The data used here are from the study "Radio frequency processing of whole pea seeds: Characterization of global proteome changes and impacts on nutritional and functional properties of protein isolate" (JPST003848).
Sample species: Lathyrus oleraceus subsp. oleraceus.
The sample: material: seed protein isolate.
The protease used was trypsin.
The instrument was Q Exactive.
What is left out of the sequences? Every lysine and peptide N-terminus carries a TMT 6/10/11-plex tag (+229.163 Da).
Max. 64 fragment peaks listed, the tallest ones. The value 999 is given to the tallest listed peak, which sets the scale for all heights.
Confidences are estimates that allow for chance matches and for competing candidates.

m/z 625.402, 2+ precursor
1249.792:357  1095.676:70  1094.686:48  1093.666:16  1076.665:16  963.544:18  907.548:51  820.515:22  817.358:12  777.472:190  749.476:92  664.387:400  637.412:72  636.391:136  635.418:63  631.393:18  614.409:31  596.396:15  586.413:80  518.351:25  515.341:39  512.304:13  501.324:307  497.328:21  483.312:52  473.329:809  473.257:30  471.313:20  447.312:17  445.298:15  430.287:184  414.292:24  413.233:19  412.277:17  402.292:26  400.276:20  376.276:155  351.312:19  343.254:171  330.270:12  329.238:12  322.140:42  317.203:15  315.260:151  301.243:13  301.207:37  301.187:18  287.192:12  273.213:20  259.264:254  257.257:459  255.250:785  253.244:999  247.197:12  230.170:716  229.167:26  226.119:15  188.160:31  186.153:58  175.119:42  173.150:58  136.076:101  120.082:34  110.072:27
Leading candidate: LSAYLPK
Confidence: 99%
PTMs: only the fixed ones; Calculated mass: 1248.7848 Da; Bonds covered: 6 of 6; Residues the ladder does not order: none
Ions assigned:
1249.792:357(prec)  1095.676:70(?)  1094.686:48(?)  1093.666:16(?)  1076.665:16(?)  963.544:18(?)  907.548:51(y6)  820.515:22(y5)  817.358:12(?)  777.472:190(b5)  749.476:92(y4)  664.387:400(b4)  637.412:72(?)  636.391:136(a4)  635.418:63(?)  631.393:18(?)  614.409:31(?)  596.396:15(?)  586.413:80(y3)  518.351:25(?)  515.341:39(?)  512.304:13(?)  501.324:307(b3)  497.328:21(?)  483.312:52(b3-H2O)  473.329:809(y2)  473.257:30(?)  471.313:20(?)  447.312:17(?)  445.298:15(?)  430.287:184(b2)  414.292:24(?)  413.233:19(?)  412.277:17(b2-H2O)  402.292:26(a2)  400.276:20(?)  376.276:155(y1)  351.312:19(?)  343.254:171(b1)  330.270:12(?)  329.238:12(?)  322.140:42(int SAY)  317.203:15(?)  315.260:151(a1)  301.243:13(?)  301.207:37(?)  301.187:18(?)  287.192:12(?)  273.213:20(?)  259.264:254(?)  257.257:459(?)  255.250:785(?)  253.244:999(?)  247.197:12(?)  230.170:716(intact tag)  229.167:26(?)  226.119:15(?)  188.160:31(?)  186.153:58(?)  175.119:42(?)  173.150:58(?)  136.076:101(Imm-Y)  120.082:34(?)  110.072:27(?)